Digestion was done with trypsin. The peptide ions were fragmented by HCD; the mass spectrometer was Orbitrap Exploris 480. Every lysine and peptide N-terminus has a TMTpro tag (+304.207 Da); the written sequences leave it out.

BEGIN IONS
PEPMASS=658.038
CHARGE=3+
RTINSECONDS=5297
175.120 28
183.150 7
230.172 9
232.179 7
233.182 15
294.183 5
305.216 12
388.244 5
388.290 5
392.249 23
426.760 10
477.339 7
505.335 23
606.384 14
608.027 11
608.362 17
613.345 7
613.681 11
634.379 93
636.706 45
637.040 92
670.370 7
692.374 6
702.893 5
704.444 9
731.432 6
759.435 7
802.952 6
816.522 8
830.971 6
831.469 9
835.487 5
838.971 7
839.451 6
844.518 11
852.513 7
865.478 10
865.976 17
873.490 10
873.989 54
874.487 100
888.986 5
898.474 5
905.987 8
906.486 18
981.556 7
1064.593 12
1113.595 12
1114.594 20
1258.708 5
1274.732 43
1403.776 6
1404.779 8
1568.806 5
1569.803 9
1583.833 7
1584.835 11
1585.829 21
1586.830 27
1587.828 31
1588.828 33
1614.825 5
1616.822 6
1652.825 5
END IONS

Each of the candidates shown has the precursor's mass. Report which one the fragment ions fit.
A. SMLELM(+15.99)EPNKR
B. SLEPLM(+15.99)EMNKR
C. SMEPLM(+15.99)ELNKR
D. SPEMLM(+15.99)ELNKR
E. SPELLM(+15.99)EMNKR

SLEPLM(+15.99)EMNKR, labeled B. Compare the matched b and y ions: 2 for A, 9 for B, 2 for C, 2 for D and 7 for E.

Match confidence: near certain, 99%
Fragment matches:
y1	175.120
whole tag	305.216
b1	392.249
y4(2+)	426.760
a2	477.339
b2	505.335
a3	606.384
b3	634.379
precursor-CH4SO(3+)	636.706
precursor-CH4SO(3+) isotope	637.040
y3-NH3	704.444
b4	731.432
a5	816.522
y4-NH3	835.487
b5	844.518
y4	852.513
y5	981.556
y6-CH4SO	1064.593
y8-CH4SO	1274.732
y9-CH4SO	1403.776
y9-CH4SO isotope	1404.779